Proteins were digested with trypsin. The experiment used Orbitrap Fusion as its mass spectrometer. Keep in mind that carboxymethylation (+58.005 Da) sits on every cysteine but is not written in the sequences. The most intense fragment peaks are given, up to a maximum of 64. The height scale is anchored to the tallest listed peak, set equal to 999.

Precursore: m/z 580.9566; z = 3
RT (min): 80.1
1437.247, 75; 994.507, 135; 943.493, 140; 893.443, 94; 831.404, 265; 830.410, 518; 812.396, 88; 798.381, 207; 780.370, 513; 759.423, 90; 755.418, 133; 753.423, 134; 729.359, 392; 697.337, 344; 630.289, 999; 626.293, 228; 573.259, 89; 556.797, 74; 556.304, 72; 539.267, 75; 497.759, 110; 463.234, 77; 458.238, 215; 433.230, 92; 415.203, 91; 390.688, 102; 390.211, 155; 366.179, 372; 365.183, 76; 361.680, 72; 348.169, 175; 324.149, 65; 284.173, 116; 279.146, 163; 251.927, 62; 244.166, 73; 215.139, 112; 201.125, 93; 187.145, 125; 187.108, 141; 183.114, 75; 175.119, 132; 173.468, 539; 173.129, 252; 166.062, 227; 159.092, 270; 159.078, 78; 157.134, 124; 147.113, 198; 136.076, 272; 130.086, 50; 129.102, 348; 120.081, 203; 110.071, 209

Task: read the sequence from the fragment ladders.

Charge 3+ and m/z 580.9566 put the neutral mass of the precursor at 1739.848 Da.

Series: y; read from: C-terminus; start: water plus a proton (19.018):
y1 147.113: +128.095 = K
y2 284.173: +137.060 = H
y4 458.238: +174.065 = perhaps S + S
y5 573.259: +115.021 = D
y6 630.289: +57.030 = G
y7 729.359: +99.070 = V
y8 830.410: +101.051 = T
y9 943.493: +113.083 = L/I
How far from the last y ion to MH+? 797.36 = a stretch that the mass alone does not identify

b series, N-terminal end first, starting from the mass of a proton (1.007):
b1 166.062: +165.055 = H with the terminal +27.99
b2 279.146: +113.084 = L/I
b3 366.179: +87.033 = S
b4 463.234: +97.055 = P
b5 626.293: +163.059 = Y
b6 697.337: +71.044 = A
b7 798.381: +101.044 = T

These singly charged ions give only part of the sequence: [Formyl]-HLSPYATLTVGD{174.065}HK. L is written for L/I.

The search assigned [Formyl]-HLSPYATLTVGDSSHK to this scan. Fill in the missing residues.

174.065: SS, 174.064 by calculation
Its calculated mass is 1739.848 Da, and the precursor gives 1739.848.

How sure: 0.85
Ion assignments: y1 (147.11), y2 (284.17), y4 (458.24), y5 (573.26), y6 (630.29), y7 (729.36), y7(2+) (365.18), y8 (830.41), y9 (943.49), b1 (166.06), b2 (279.15), b3 (366.18), b4 (463.23), b5 (626.29), b6 (697.34), b7 (798.38), b10(2+) (556.30), y1-H2O (129.10), y1-NH3 (130.09), y8-H2O (812.40), b3-H2O (348.17), b7-H2O (780.37), b7-H2O(2+) (390.69), b8-H2O (893.44), b9-H2O (994.51), b9-H2O(2+) (497.76), int(LS-CO) (173.13), int(LS-H2O) (183.11), int(TL-CO) (187.15), int(LS) (201.13), int(TL) (215.14), Imm-H (110.07), Imm-Y (136.08)